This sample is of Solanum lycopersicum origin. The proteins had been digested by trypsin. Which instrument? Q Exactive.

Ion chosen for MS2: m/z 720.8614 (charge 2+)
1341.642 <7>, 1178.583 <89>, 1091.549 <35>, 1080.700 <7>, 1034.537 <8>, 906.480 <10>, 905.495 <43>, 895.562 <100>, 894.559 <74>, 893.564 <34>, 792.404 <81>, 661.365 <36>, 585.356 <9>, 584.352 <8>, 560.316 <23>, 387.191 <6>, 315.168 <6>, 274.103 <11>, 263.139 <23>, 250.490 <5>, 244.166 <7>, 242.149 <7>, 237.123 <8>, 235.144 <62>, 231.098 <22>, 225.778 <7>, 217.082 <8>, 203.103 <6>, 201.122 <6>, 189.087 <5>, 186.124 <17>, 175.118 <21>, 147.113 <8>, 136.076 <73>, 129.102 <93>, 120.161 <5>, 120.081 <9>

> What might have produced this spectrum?
VYSGEIMTGQTVR 99%

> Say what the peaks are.
136.076 (immonium Y); 175.118 (y_1); 201.122 (int. TV); 235.144 (a_2); 263.139 (b_2); 274.103 (int. SGE); 560.316 (y_5); 661.365 (y_6); 792.404 (y_7); 905.495 (y_8); 1034.537 (y_9); 1091.549 (y_10); 1178.583 (y_11); 1341.642 (y_12)